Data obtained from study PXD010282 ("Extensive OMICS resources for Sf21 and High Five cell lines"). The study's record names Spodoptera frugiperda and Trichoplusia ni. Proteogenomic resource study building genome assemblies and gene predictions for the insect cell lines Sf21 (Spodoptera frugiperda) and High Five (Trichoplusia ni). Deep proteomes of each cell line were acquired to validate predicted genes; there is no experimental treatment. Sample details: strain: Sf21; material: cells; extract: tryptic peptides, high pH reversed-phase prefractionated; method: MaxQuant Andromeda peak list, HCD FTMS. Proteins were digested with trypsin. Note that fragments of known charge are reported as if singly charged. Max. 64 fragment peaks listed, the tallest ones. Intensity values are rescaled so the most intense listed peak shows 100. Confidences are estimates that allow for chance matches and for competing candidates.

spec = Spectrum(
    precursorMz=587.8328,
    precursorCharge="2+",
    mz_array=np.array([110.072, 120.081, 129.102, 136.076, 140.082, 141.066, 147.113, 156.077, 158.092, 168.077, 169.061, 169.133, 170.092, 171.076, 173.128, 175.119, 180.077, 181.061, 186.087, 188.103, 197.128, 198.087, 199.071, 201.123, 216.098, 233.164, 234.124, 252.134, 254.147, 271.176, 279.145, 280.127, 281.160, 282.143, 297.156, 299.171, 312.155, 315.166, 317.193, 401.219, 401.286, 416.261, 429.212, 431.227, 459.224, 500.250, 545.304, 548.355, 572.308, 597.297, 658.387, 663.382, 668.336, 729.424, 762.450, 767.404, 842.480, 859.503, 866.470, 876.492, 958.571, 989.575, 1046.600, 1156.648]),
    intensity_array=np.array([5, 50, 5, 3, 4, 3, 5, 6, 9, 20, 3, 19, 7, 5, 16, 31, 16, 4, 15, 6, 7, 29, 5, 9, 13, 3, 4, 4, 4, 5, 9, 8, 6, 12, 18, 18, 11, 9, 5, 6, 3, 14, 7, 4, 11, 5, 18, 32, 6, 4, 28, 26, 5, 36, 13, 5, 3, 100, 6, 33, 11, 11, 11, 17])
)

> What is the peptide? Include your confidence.
QGLFALEVAAR (secure)

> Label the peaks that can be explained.
120.081 F immonium | 729.424 y7 | 876.492 y8 | 175.119 y1 | 658.387 y6 | 168.077 b2-H2O | 545.304 y5 | 299.171 b3 | 186.087 b2 | 416.261 y4 | 282.143 b3-NH3 | 989.575 y9 | 1046.600 y10 | 158.092 a2 | 429.212 b4-NH3 | 281.160 b3-H2O | 271.176 a3 | 317.193 y3 | 500.250 b5-NH3 | 169.061 b2-NH3

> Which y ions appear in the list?
y1, y3, y4, y5, y6, y7, y8, y9 and y10.

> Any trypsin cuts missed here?
No missed sites.

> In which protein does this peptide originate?
Aminopeptidase (LOC118272319, A0A9R0DLI3, Spodoptera frugiperda), residues 316 to 326 (not unique: other genes encoding it, 1).